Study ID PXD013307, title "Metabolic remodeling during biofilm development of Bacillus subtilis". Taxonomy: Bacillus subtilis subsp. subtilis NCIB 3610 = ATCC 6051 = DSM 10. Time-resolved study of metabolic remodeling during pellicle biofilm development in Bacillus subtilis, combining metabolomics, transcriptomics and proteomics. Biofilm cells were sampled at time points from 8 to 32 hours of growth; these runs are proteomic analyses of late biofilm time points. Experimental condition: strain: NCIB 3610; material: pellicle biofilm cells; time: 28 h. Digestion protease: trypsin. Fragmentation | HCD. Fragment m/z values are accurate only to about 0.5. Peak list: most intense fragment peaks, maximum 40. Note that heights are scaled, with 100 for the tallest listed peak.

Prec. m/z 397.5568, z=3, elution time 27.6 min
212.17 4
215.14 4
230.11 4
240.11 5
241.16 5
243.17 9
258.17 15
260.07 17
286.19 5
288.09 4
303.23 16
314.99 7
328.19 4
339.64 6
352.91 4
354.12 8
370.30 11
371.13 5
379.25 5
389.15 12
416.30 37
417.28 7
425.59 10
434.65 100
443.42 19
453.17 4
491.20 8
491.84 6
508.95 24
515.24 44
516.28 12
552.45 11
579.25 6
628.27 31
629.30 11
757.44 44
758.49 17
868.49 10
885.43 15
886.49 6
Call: SSMQEIVIKR [99%]
Modified residues: none
Molecular formula: C50H91N15O16S
Theoretical neutral mass: 1189.6489 Da
Cleavages seen: 7 of 9
Source protein: Spore coat protein O (cotO, O31622)
Ion assignments: y4 2+ 258.17 | y2-NH3 286.19 | b3-H2O 288.09 | y2 303.23 | y5 2+ 314.99 | y6-H2O 2+ 370.30 | y3 416.30 | y3 13C 417.28 | y7 2+ 443.42 | y8 2+ or b9 2+ 508.95 | y4 515.24 | y4 13C 516.28 | y9 2+ 552.45 | y5 628.27 | y5 13C 629.30 | y6 757.44 | y6 13C 758.49 | y7-NH3 868.49 | y7 885.43 | y7 13C 886.49